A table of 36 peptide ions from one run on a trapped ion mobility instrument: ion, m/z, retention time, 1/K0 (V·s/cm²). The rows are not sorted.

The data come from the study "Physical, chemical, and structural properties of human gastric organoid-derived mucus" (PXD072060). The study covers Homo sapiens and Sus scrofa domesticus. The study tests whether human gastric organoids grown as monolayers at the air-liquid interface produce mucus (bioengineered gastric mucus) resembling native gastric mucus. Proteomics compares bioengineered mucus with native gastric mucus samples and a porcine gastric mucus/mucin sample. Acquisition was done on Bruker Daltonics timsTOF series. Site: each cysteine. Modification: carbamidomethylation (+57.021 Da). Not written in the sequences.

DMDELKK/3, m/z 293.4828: 7.9 min, 1/K0 0.639
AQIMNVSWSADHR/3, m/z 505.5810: 29.9 min, 1/K0 0.765
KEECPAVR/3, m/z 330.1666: 4.0 min, 1/K0 0.698
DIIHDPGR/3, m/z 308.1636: 13.2 min, 1/K0 0.677
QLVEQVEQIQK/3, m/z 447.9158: 27.3 min, 1/K0 0.708
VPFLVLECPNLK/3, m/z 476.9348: 51.3 min, 1/K0 0.758
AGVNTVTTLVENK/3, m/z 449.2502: 31.6 min, 1/K0 0.708
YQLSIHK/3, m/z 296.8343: 17.1 min, 1/K0 0.633
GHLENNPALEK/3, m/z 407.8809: 11.9 min, 1/K0 0.741
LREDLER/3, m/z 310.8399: 9.9 min, 1/K0 0.649
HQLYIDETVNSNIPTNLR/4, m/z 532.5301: 40.3 min, 1/K0 0.778
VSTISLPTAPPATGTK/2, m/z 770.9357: 33.6 min, 1/K0 0.990
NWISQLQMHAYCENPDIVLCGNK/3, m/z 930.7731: 57.7 min, 1/K0 0.949
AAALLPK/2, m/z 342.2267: 15.3 min, 1/K0 0.694
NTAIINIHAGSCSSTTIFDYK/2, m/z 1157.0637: 45.7 min, 1/K0 1.216
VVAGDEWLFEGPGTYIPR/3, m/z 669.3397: 57.2 min, 1/K0 0.896
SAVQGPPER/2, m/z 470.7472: 8.1 min, 1/K0 0.774
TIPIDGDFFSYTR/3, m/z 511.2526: 48.9 min, 1/K0 0.772
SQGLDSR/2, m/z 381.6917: 2.6 min, 1/K0 0.740
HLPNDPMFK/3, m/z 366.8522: 23.4 min, 1/K0 0.677
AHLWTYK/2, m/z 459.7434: 19.7 min, 1/K0 0.769
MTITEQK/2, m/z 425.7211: 9.2 min, 1/K0 0.757
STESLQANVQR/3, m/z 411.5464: 14.6 min, 1/K0 0.722
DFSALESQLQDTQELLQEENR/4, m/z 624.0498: 60.5 min, 1/K0 0.853
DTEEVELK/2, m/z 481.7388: 13.6 min, 1/K0 0.780
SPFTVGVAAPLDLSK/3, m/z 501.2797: 47.7 min, 1/K0 0.808
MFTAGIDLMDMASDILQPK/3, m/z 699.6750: 79.3 min, 1/K0 0.905
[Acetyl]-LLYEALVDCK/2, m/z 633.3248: 39.9 min, 1/K0 0.890
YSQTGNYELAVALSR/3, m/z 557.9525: 38.4 min, 1/K0 0.811
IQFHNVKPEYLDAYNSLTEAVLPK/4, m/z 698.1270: 61.1 min, 1/K0 0.858
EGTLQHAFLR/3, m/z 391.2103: 25.0 min, 1/K0 0.720
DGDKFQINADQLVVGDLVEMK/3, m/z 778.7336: 59.7 min, 1/K0 0.900
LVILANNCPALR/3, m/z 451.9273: 36.8 min, 1/K0 0.700
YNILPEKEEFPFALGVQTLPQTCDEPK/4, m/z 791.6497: 62.4 min, 1/K0 1.003
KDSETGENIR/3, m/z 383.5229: 3.7 min, 1/K0 0.687
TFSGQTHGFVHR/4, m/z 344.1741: 16.0 min, 1/K0 0.680